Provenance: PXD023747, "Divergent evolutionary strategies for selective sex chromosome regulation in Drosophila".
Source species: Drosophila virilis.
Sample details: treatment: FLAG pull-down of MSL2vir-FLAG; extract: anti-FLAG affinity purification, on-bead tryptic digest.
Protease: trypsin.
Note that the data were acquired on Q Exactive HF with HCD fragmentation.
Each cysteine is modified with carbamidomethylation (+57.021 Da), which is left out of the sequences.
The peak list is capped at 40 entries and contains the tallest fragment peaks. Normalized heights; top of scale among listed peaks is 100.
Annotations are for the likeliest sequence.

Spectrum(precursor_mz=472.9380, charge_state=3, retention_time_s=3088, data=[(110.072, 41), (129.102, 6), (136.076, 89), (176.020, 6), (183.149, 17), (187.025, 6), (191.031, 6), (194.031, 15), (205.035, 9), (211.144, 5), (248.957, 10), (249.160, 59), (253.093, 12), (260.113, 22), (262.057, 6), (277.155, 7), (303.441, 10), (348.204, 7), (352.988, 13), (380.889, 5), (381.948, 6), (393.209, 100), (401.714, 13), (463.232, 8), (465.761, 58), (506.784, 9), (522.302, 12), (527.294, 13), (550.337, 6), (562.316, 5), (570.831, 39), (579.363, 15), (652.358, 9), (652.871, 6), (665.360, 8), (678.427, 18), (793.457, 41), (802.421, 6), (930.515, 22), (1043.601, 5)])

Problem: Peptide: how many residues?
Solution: A total of 11 residues.

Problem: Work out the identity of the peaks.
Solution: 579.363 = y4; 678.427 = y5; 793.457 = y6; 930.515 = y7; 465.761 = y7++; 1043.601 = y8; 522.302 = y8++; 570.831 = y9++; 380.889 = y9+++; 652.358 = y10++; 277.155 = b2; 129.102 = y1-H2O; 562.316 = y9-NH3++; 249.160 = a2; 183.149 = internal-PL-CO; 211.144 = internal-PL; 253.093 = internal-HD; 348.204 = internal-PLH; 463.232 = internal-PLHD; 110.072 = immonium H; 136.076 = immonium Y

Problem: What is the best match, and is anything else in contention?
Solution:
- IYPLHDVYIRK (confidence 99%)